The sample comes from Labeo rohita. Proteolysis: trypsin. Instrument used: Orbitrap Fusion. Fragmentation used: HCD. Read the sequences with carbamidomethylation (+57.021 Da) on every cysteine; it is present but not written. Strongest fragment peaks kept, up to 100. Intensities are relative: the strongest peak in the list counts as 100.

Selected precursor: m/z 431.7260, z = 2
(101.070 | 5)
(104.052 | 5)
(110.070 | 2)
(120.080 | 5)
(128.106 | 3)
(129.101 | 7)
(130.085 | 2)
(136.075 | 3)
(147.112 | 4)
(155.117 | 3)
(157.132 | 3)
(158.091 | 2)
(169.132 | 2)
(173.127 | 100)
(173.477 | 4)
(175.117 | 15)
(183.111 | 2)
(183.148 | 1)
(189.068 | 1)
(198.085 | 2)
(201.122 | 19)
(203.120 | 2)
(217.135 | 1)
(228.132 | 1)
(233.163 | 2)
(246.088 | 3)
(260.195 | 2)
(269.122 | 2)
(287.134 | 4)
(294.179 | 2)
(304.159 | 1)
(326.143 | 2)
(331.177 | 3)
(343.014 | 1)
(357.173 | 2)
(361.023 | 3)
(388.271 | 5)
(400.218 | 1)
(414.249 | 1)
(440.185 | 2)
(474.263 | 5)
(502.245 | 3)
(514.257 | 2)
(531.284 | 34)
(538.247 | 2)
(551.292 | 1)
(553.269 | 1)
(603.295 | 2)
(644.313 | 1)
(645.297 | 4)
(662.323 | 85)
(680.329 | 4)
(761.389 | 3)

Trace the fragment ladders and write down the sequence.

Precursor m/z = 431.7260, charge = 2+, neutral mass = 861.437 Da.

y series, C-terminal residue first, counted from water plus a proton (19.018):
y1 175.117: +156.099 = R
y2 304.159: +129.042 = E
y4 474.263: +170.104 = maybe A + V, or G + L/I; order not shown
y5 531.284: +57.021 = G
y6 662.323: +131.039 = M
y7 761.389: +99.066 = V
Step from the last y ion to MH+: 101.06 = T

Sequence with mass gaps: TVMG[170.104 Da]ER.

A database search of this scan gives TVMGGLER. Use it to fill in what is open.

Gap 170.104 -> GL (170.106)
The whole peptide comes to 861.438 Da, against 861.437 measured.

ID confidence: confident
Assignments: imm M = 104.052 | y1-NH3 = 158.091 | a2 = 173.127 | y1 = 175.117 | b2-H2O = 183.111 | internal MG = 189.068 | b2 = 201.122 | internal GGL = 228.132 | internal MGG = 246.088 | y2-NH3 = 287.134 | y2 = 304.159 | internal GGLE = 357.173 | y3-NH3 = 400.218 | y4 = 474.263 | y5-NH3 = 514.257 | y5 = 531.284 | y6-H2O = 644.313 | y6-NH3 = 645.297 | y6 = 662.323 | y7 = 761.389